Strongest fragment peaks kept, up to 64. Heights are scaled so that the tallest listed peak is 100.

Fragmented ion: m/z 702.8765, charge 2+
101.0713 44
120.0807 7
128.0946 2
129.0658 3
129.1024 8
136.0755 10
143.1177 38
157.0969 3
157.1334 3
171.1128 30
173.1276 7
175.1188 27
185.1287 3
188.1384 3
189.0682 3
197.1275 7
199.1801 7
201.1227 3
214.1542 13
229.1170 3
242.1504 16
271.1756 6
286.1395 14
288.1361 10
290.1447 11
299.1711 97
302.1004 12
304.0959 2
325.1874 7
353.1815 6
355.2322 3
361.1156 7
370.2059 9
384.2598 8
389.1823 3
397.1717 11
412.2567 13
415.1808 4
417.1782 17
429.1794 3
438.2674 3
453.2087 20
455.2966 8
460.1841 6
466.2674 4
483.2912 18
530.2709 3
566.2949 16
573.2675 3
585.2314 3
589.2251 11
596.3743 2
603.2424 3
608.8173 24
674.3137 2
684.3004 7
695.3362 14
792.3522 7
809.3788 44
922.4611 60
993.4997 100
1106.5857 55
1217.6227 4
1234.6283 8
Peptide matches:
#1 GLQIALNELYDR - 0.99
From protein: 6-phospho-beta-glucosidase (BSQ49_04165, A0A3Q8CLN6); Location: 363-374; Species: Liquorilactobacillus hordei; Neutral mass: 1403.738 Da; Residues whose order the peaks leave open: G1-L2
What each peak is: imm Q (101.0713), imm Y (136.0755), a2 (143.1177), internal IA-CO (157.1334), b2 (171.1128), y1 (175.1188), internal IA (185.1287), internal LQ-CO (214.1542), internal LQ (242.1504), a3 (271.1756), y2 (290.1447), b3 (299.1711), internal LQI (355.2322), a4 (384.2598), b4 (412.2567), y3 (453.2087), a5 (455.2966), b5-NH3 (466.2674), b5 (483.2912), y4 (566.2949), b6 (596.3743), y10-H2O^2 (608.8173), y5 (695.3362), y6-NH3 (792.3522), y6 (809.3788), y7 (922.4611), y8 (993.4997), y9 (1106.5857), y10-NH3 (1217.6227)

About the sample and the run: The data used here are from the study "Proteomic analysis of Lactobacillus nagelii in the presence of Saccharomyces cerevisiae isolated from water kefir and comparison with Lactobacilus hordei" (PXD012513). Experimental condition: organism: Liquorilactobacillus hordei; strain: TMW 1.1822; material: whole culture cells; treatment: none (single culture); time: 10 hour; medium: water kefir medium. Proteins were cut into peptides with trypsin. Spectra from Q Exactive HF, fragmentation method HCD.